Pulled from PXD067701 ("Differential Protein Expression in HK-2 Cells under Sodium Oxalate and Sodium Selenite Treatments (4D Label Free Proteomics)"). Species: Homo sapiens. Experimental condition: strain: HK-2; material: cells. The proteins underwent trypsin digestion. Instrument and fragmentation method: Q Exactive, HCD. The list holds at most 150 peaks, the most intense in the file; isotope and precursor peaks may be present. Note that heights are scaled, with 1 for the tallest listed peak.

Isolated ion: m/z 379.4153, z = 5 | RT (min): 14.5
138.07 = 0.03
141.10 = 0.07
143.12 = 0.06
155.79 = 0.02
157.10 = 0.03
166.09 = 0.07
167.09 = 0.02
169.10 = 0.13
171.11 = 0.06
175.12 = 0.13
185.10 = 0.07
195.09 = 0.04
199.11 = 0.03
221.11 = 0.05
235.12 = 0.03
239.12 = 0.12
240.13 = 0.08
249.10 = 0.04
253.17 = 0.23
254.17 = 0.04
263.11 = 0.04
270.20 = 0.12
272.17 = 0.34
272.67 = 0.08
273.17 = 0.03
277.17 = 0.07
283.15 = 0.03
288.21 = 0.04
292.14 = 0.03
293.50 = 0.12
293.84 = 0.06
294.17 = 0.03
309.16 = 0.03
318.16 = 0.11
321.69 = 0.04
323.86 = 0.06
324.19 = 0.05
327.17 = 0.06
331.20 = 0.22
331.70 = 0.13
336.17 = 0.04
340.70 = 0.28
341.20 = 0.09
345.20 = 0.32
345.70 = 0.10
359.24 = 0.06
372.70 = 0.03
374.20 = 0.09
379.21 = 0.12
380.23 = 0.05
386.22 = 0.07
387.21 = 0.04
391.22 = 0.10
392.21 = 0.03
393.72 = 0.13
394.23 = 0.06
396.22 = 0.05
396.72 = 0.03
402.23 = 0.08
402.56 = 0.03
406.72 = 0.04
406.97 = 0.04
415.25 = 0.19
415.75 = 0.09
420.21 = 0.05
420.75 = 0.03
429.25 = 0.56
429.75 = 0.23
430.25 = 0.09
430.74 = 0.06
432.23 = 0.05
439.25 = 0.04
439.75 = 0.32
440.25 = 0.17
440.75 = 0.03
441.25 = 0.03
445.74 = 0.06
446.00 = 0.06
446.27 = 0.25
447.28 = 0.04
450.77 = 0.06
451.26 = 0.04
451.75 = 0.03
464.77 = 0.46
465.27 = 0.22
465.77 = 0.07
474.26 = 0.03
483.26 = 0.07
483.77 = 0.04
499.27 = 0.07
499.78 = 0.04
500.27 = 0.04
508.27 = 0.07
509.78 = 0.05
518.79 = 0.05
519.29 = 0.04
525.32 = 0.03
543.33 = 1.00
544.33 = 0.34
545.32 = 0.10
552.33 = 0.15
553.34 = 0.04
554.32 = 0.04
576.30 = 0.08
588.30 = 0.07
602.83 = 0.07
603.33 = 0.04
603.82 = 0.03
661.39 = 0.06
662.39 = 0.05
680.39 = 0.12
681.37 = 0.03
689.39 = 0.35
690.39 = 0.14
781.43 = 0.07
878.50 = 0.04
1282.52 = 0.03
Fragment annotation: 175.12 y1 +R | 288.21 y2 +I | 359.24 y3 +A | 446.27 y4 +S | 543.33 y5 +P | 272.17 y5 2+ | 680.39 y6 +H | 340.70 y6 2+ | 781.43 y7 +T | 391.22 y7 2+ | 878.50 y8 +P | 439.75 y8 2+ | 293.50 y8 3+ | 483.26 y9 2+ +S | 518.79 y10 2+ +A | 602.83 y12 2+ +PA | 402.23 y12 3+ | 270.20 b2 +IR | 552.33 b5 +PGQ | 689.39 b6 +H | 345.20 b6 2+ | 393.72 b7 2+ +P | 429.25 b8 2+ +A | 464.77 b9 2+ +A | 508.27 b10 2+ +S | 525.32 y5-H2O | 331.70 y6-H2O 2+ | 474.26 y9-H2O 2+ | 509.78 y10-H2O 2+ | 253.17 b2-NH3 | 499.27 b10-H2O 2+ | 141.10 internal PA-CO | 169.10 internal PA | 171.11 internal PT-CO | 199.11 internal PT | 221.11 internal TH-H2O | 239.12 internal TH | 283.15 internal PGQ | 327.17 internal PAAS | 420.21 internal PGQH | 272.67 y5 2+ M+1 | 293.84 y8 3+ M+1 | 294.17 y8 3+ M+2 | 341.20 y6 2+ M+1 | 345.70 b6 2+ M+1 | 394.23 b7 2+ M+1 | 402.56 y12 3+ M+1 | 429.75 b8 2+ M+1 | 430.25 b8 2+ M+2 | 430.74 b8 2+ M+3 | 440.25 y8 2+ M+1 | 447.28 y4 M+1 | 465.27 b9 2+ M+1 | 465.77 b9 2+ M+2 | 499.78 b10-H2O 2+ M+1 | 519.29 y10 2+ M+1 | 544.33 y5 M+1 | 603.33 y12 2+ M+1 | 690.39 b6 M+1
Match: IRPGQHPAASPTHPSAIR (prob. 99%)
Formula: C82H133N29O23
Calculated monoisotopic mass: 1892.0129 Da
Precursor mass error: +14.3 ppm
Matched intensity: 73%
Backbone bonds with an ion: 14 of 17
Organism: Homo sapiens
Neutral mass: 1892.040 Da
Specificity: one end was not made by the enzyme